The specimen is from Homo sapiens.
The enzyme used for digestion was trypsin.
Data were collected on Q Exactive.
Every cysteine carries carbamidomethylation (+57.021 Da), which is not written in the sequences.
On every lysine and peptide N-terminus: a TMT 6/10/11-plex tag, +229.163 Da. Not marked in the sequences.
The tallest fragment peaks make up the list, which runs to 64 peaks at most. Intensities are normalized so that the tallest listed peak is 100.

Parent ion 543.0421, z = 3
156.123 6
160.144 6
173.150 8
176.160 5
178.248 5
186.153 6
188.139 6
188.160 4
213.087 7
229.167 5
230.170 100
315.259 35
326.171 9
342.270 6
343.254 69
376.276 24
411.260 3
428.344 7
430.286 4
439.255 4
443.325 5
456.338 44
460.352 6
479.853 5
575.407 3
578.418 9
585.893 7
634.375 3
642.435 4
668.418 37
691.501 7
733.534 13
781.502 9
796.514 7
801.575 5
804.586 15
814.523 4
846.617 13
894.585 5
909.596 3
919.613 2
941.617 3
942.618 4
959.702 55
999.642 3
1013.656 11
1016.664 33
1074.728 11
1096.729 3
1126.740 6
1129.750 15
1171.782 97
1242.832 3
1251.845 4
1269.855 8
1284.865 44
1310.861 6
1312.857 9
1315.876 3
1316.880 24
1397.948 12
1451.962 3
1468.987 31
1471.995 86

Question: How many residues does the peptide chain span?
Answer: It has 8 residues.

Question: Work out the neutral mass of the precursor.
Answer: It is 1626.104 Da, since (m/z − 1.00728) × 3 gives that value.

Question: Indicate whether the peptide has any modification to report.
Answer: Modifications to report: none.

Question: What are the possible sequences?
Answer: ILPDILKK
Assignment confidence: near certain, 99%

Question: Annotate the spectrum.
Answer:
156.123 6 ?
160.144 6 ?
173.150 8 ?
176.160 5 ?
178.248 5 ?
186.153 6 ?
188.139 6 ?
188.160 4 ?
213.087 7 int PD
229.167 5 ?
230.170 100 whole tag
315.259 35 a1
326.171 9 int LPD
342.270 6 ?
343.254 69 b1
376.276 24 y1
411.260 3 ?
428.344 7 a2
430.286 4 ?
439.255 4 int LPDI
443.325 5 ?
456.338 44 b2
460.352 6 ?
479.853 5 ?
575.407 3 ?
578.418 9 ?
585.893 7 ?
634.375 3 ?
642.435 4 ?
668.418 37 b4
691.501 7 ?
733.534 13 y2
781.502 9 b5
796.514 7 int PDILK
801.575 5 ?
804.586 15 ?
814.523 4 ?
846.617 13 y3
894.585 5 b6
909.596 3 ?
919.613 2 ?
941.617 3 ?
942.618 4 ?
959.702 55 y4
999.642 3 ?
1013.656 11 ?
1016.664 33 ?
1074.728 11 y5
1096.729 3 ?
1126.740 6 ?
1129.750 15 ?
1171.782 97 y6
1242.832 3 ?
1251.845 4 b7
1269.855 8 ?
1284.865 44 y7
1310.861 6 ?
1312.857 9 ?
1315.876 3 ?
1316.880 24 ?
1397.948 12 ?
1451.962 3 ?
1468.987 31 ?
1471.995 86 ?

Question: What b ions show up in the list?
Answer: b1, b2, b4, b5, b6 and b7.

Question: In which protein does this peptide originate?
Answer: Cystathionine beta-synthase (CBS, P35520), residues 76 to 83.

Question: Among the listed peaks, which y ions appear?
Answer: y1, y2, y3, y4, y5, y6 and y7.